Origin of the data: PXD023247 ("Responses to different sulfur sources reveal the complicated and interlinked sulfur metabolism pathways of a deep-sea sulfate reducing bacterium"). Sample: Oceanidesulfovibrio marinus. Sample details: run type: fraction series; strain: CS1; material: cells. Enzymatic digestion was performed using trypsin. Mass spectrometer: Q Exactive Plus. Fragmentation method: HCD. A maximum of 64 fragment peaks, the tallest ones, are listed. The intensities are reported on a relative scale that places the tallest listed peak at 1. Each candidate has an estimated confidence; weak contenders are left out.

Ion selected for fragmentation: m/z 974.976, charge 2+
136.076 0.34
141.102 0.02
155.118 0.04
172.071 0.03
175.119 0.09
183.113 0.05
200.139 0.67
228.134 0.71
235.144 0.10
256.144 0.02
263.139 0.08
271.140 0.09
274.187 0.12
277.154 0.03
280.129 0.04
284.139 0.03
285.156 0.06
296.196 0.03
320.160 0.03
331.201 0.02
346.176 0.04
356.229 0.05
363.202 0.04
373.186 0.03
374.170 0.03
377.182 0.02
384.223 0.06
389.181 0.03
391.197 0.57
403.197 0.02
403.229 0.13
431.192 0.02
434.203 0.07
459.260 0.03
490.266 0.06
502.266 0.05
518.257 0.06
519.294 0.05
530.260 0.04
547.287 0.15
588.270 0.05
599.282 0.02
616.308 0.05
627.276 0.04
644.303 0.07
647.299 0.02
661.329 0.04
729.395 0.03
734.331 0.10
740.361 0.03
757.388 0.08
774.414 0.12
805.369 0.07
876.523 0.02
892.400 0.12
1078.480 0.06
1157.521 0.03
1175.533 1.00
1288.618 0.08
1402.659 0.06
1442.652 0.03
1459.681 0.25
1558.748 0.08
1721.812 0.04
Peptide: NIYVGNLPWSASEDEVR
How sure: almost certain
Modifications: none; Elemental formula: C86H129N23O29; Monoisotopic mass: 1947.9327 Da; Matched intensity: 90%; Bonds covered: 15 of 16; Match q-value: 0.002; Source protein: RNA-binding protein (DQK91_13565, A0A6P1ZFQ6); Protein positions: 4-20; Observed mass: 1947.937 Da; Stretches of unproven order: N1-I2
Fragment matches: 136.076 -> immonium Y, 172.071 -> internal GN, 175.119 -> y1, 200.139 -> a2, 228.134 -> b2, 235.144 -> internal YV-CO, 256.144 -> internal PW-CO, 263.139 -> internal YV, 271.140 -> internal VGN, 274.187 -> y2, 277.154 -> internal IY, 284.139 -> internal PW, 285.156 -> internal GNL, 320.160 -> internal YVG, 363.202 -> a3, 373.186 -> b3-H2O, 374.170 -> b3-NH3, 384.223 -> internal VGNL, 391.197 -> b3, 403.229 -> y3, 434.203 -> internal YVGN, 490.266 -> b4, 518.257 -> y4, 519.294 -> a5, 530.260 -> b5-NH3, 547.287 -> b5, 588.270 -> y10 2+, 644.303 -> b6-NH3, 647.299 -> y5, 661.329 -> b6, 734.331 -> y6, 757.388 -> b7-NH3, 774.414 -> b7, 805.369 -> y7, 892.400 -> y8, 1078.480 -> y9, 1157.521 -> y10-H2O, 1175.533 -> y10, 1288.618 -> y11, 1402.659 -> y12, 1442.652 -> y13-NH3, 1459.681 -> y13, 1558.748 -> y14, 1721.812 -> y15